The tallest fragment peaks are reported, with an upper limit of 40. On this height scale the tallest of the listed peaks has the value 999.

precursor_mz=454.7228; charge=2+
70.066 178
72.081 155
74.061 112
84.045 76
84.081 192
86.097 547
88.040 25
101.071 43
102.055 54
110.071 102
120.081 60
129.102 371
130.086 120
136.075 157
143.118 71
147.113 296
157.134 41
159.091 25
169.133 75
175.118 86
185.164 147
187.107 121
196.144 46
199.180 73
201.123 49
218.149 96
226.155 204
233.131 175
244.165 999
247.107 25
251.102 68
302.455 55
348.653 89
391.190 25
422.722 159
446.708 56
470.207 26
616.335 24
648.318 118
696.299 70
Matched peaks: Imm-E-H2O (84.045), Imm-K-NH3 (84.081), Imm-L/I (86.097), Imm-D (88.040), Imm-E (102.055), y1-H2O (129.102), y1-NH3 (130.086), y1 (147.113), a2 (233.131), precursor-CH4SO^2 (422.722), y5 (648.318)
Proposed sequence: M[+15.9949]IDKEEK (prob. 40%); M[+15.9949]LSDDIAK (prob. 15%); KEM[+15.9949]VEEK (prob. 10%)
The evidence is split between these peptides.
Neutral mass: 907.431 Da

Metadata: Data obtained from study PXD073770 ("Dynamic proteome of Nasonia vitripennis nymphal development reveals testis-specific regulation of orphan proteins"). Taxonomy: Nasonia vitripennis. Protease: trypsin. Instrument for these spectra: Q Exactive HF.